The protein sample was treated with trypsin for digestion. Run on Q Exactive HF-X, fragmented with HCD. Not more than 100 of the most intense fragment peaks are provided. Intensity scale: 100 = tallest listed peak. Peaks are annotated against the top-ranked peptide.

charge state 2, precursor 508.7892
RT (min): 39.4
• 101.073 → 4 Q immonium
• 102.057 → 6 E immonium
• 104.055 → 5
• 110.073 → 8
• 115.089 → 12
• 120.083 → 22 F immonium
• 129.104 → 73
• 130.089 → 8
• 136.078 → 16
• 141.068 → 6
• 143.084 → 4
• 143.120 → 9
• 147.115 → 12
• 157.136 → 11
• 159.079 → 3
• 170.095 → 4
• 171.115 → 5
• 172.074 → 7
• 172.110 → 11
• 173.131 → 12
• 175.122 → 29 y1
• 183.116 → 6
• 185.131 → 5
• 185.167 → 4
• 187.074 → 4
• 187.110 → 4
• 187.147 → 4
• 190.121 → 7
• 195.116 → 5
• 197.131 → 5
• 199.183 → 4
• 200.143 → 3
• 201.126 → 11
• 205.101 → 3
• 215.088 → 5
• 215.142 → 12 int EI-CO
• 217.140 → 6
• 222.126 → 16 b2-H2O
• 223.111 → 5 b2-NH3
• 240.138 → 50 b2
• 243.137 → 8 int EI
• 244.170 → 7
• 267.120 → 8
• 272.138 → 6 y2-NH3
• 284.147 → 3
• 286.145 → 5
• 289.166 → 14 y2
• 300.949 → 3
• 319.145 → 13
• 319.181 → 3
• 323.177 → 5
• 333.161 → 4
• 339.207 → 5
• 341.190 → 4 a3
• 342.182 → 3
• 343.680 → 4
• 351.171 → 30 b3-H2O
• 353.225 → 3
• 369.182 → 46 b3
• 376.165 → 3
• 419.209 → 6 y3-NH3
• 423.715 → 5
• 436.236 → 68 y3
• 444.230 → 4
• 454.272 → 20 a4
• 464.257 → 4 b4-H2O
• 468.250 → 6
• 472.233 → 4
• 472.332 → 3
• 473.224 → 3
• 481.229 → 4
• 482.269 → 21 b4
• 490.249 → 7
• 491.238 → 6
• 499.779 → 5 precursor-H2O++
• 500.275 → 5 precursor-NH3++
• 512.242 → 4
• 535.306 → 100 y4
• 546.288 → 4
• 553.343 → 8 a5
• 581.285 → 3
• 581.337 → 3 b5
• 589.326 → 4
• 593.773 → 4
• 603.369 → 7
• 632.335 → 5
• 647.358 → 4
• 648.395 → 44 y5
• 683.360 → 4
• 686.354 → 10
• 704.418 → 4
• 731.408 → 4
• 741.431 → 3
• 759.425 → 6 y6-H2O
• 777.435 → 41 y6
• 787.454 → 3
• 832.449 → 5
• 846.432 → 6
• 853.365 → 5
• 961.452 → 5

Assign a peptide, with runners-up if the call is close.
1. [Gln->pyro-Glu]-QKEIVFNR	confident, 99%